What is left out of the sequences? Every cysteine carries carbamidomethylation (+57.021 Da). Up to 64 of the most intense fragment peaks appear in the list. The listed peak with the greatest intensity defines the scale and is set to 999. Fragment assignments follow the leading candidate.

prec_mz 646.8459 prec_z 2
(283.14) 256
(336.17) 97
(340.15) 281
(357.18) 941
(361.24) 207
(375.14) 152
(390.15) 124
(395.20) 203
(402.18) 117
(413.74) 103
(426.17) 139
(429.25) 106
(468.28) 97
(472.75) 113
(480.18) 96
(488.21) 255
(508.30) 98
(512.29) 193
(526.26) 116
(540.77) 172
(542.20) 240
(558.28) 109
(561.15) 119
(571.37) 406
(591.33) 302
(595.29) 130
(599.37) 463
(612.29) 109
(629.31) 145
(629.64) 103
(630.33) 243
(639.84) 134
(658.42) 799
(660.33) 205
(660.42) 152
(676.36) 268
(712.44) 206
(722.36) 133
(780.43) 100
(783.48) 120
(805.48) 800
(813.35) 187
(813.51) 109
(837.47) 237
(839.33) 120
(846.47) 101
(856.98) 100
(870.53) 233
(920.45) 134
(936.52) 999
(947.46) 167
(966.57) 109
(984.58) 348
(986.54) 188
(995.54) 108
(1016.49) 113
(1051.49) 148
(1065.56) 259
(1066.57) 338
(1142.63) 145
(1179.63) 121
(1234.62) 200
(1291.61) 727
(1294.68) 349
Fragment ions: y5 (571.37); y6 (658.42); y7 (805.48); y8 (936.52); y9 (1065.56); y10 (1179.63); b3 (357.18); b4 (488.21); b3-NH3 (340.15); b9-NH3 (1016.49); internal-NEM (375.14); y9 13C (1066.57)
Leading candidate: LNEMFSPTLLK - very strong, 99%
Chemical formula: C59H97N13O17S
Share of listed intensity explained: 37%
Bonds covered: 6 of 10
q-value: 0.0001
Protein's organism: Flavobacterium johnsoniae
Residues whose order the peaks leave open: P7-K11

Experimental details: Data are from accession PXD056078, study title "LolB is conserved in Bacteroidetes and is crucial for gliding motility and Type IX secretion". Sample origin: Flavobacterium johnsoniae. The protease used was trypsin. Analysis was carried out on timsTOF Pro.